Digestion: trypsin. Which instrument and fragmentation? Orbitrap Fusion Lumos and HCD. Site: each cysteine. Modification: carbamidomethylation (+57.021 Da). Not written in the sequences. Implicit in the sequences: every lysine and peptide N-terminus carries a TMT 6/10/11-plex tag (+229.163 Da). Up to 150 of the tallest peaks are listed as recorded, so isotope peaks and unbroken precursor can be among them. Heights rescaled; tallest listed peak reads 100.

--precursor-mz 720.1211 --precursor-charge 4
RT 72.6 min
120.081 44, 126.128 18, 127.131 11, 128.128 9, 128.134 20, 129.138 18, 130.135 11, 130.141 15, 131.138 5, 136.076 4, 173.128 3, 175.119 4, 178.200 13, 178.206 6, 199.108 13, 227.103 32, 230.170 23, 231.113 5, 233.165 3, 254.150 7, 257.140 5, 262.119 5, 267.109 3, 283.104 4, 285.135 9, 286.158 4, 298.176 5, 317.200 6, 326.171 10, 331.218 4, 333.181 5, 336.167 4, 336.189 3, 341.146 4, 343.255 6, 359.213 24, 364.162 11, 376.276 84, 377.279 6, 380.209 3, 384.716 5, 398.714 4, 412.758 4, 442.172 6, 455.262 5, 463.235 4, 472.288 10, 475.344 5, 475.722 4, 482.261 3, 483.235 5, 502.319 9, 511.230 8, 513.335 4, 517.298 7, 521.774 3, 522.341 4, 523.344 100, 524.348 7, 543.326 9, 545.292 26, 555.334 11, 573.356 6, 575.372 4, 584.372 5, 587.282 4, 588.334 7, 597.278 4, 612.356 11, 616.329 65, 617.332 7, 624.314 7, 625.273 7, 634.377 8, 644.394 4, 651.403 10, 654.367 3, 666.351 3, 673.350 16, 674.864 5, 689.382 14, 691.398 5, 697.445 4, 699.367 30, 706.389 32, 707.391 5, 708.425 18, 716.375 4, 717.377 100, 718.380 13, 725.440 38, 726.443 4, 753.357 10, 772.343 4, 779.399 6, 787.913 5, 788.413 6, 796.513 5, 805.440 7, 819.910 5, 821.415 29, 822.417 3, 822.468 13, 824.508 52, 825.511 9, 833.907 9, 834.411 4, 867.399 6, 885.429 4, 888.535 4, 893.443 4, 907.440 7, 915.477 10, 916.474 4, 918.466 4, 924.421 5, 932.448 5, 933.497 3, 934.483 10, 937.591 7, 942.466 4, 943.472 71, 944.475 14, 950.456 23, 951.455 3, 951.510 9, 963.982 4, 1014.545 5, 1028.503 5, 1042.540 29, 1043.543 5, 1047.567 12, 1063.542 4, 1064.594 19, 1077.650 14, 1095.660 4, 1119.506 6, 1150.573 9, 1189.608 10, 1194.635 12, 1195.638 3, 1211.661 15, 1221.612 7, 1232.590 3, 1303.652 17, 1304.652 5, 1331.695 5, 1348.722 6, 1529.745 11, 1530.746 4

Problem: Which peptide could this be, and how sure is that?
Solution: EWATPEVFNPEHFLENGQFK
Estimated confidence: near certain

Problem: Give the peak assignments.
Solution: 120.081 (immonium F) | 126.128 (reporter) | 127.131 (reporter) | 128.128 (reporter) | 128.134 (reporter) | 129.138 (reporter) | 130.135 (reporter) | 130.141 (reporter) | 131.138 (reporter) | 199.108 (internal TP) | 227.103 (internal PE) | 230.170 (cleaved tag) | 257.140 (internal HF-CO) | 262.119 (internal FN) | 267.109 (internal EH) | 285.135 (internal HF) | 326.171 (internal PEV) | 331.218 (a1+) | 341.146 (internal NPE) | 359.213 (b1+) | 364.162 (internal PEH) | 376.276 (y1+) | 377.279 (y1+ M+1) | 511.230 (internal PEHF) | 517.298 (a2+) | 523.344 (y2+) | 524.348 (y2+ M+1) | 545.292 (b2+) | 587.282 (internal PEVFN) | 588.334 (a3+) | 616.329 (b3+) | 617.332 (b3+ M+1) | 624.314 (internal PEHFL) | 634.377 (y3-NH3+) | 651.403 (y3+) | 666.351 (y9-NH3++) | 674.864 (y9++) | 689.382 (a4+) | 691.398 (y4-NH3+) | 699.367 (b4-H2O+) | 708.425 (y4+) | 717.377 (b4+) | 718.380 (b4+ M+1) | 753.357 (internal PEHFLE) | 779.399 (y11-NH3++) | 787.913 (y11++) | 788.413 (y11++ M+1) | 805.440 (y5-NH3+) | 822.468 (y5+) | 833.907 (b12++) | 834.411 (b12++ M+1) | 907.440 (b13++) | 915.477 (a6+) | 916.474 (a6+ M+1) | 918.466 (y13++) | 933.497 (y6-H2O+) | 934.483 (y6-NH3+) | 943.472 (b6+) | 944.475 (b6+ M+1) | 951.510 (y6+) | 963.982 (b14++) | 1014.545 (a7+) | 1028.503 (b15++) | 1042.540 (b7+) | 1043.543 (b7+ M+1) | 1047.567 (y7-NH3+) | 1064.594 (y7+) | 1189.608 (b8+) | 1194.635 (y8-NH3+) | 1195.638 (y8-NH3+ M+1) | 1211.661 (y8+) | 1303.652 (b9+) | 1304.652 (b9+ M+1) | 1331.695 (y9-NH3+) | 1348.722 (y9+) | 1529.745 (b11+) | 1530.746 (b11+ M+1)

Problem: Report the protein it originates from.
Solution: Cytochrome P450 2J5 (Cyp2j5, O54749), residues 413 to 432.

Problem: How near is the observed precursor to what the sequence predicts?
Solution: The expected m/z is 720.1208, making the error +0.5 ppm.

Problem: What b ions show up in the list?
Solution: b1, b2, b3, b4, b6, b7, b8, b9, b11, b12, b13, b14 and b15.